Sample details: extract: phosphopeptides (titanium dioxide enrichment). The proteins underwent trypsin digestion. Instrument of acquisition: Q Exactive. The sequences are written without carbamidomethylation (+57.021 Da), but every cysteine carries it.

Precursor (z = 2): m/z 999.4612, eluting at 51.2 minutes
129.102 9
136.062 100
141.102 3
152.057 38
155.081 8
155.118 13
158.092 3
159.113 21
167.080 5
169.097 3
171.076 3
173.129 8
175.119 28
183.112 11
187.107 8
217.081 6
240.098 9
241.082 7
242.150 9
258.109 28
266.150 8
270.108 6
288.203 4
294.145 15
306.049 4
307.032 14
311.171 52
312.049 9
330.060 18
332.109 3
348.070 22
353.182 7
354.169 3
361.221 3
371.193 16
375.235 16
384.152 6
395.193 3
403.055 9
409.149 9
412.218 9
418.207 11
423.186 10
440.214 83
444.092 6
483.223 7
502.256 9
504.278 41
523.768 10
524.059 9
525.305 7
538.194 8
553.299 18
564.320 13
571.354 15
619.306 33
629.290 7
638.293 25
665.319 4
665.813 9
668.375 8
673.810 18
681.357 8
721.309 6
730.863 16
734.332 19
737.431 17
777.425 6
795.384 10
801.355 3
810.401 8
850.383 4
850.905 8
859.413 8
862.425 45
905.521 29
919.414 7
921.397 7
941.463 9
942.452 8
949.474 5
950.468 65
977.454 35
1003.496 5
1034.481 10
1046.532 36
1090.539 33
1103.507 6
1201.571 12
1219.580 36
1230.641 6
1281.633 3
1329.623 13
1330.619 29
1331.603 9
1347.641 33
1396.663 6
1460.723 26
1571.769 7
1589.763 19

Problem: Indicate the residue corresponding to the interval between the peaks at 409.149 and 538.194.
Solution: The step is 129.045; glutamate (E) has residue mass 129.043 and matches it.

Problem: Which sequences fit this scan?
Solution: S(+79.97)IQEIQELDKDDESLR
Chance of being right: 0.99

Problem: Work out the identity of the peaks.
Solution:
440.214	b4-H3PO4
950.468	precursor-H3PO4²⁺
311.171	b3-H3PO4
862.425	y7
504.278	y4
1219.580	y10
977.454	y8
1347.641	y11
619.306	y5
1090.539	y9
1330.619	y11-NH3
258.109	int QE
175.119	y1
1460.723	y12
1589.763	y13
734.332	y6
553.299	b5-H3PO4
375.235	y3
371.193	int IQE
730.863	y12²⁺
1329.623	y11-H2O
1201.571	y10-H2O
183.112	b2-H3PO4
795.384	y13²⁺
242.150	int IQ
409.149	b3
665.813	y11-NH3²⁺
240.098	int QE-H2O
810.401	b7-H3PO4
859.413	y14²⁺
850.905	y14-NH3²⁺
681.357	b6-H3PO4
538.194	b4
353.182	int IQE-H2O
217.081	int ES
1396.663	b12-H3PO4
288.203	y2
665.319	y11-H2O²⁺
1281.633	b11-H3PO4
332.109	int DES
158.092	y1-NH3

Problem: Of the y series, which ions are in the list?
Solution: y1, y2, y3, y4, y5, y6, y7, y8, y9, y10, y11, y12, y13 and y14.